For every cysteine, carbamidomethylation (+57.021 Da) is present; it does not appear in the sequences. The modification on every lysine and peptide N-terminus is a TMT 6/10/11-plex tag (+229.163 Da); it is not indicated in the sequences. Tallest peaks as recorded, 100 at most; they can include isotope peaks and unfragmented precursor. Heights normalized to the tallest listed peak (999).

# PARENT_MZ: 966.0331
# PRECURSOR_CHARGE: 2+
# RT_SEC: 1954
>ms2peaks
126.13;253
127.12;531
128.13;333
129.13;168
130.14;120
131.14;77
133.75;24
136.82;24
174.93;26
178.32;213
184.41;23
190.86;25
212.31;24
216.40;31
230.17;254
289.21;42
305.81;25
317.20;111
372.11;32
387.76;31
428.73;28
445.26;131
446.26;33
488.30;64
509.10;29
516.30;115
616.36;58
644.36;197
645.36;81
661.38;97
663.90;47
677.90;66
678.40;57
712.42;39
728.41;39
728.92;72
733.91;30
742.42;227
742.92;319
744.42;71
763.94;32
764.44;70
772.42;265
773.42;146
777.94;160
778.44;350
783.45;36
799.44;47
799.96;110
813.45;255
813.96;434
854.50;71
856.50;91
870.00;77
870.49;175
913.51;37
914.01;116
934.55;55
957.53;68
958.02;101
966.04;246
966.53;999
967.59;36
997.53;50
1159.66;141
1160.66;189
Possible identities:
- SQAQQPQKEAALSS, probability 0.99
PTMs: only the fixed ones; Elemental formula: C76[13C]8H141N21[15N]2O28; Share of listed intensity explained: 66%; Protein: Protein LSM12 (LSM12, Q3MHD2); Position in protein: 182-195
Peaks accounted for: [(934.55, "y7+"), (1159.66, "y9+"), (317.20, "b1+"), (445.26, "b2+"), (516.30, "b3+"), (644.36, "b4+"), (772.42, "b5+"), (997.53, "b7+"), (677.90, "b8++"), (742.42, "b9++"), (777.94, "b10++"), (813.45, "b11++"), (870.00, "b12++"), (913.51, "b13++"), (733.91, "b9-NH3++"), (289.21, "a1+"), (488.30, "a3+"), (616.36, "a4+"), (744.42, "a5+"), (957.53, "precursor-NH3++"), (966.04, "precursor++"), (712.42, "PQKE internal"), (783.45, "PQKEA internal"), (230.17, "intact tag"), (126.13, "reporter"), (127.12, "reporter"), (128.13, "reporter"), (129.13, "reporter"), (130.14, "reporter"), (131.14, "reporter"), (645.36, "b4+ M+1"), (678.40, "b8++ M+1"), (742.92, "b9++ M+1"), (773.42, "b5+ M+1"), (813.96, "b11++ M+1"), (958.02, "precursor-NH3++ M+1"), (1160.66, "y9+ M+1")]

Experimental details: Material from Homo sapiens was analysed. The sample: material: cultured cells. Digestion of the proteins employed trypsin. The mass spectrometer used was Orbitrap Fusion Lumos, with HCD as the fragmentation method.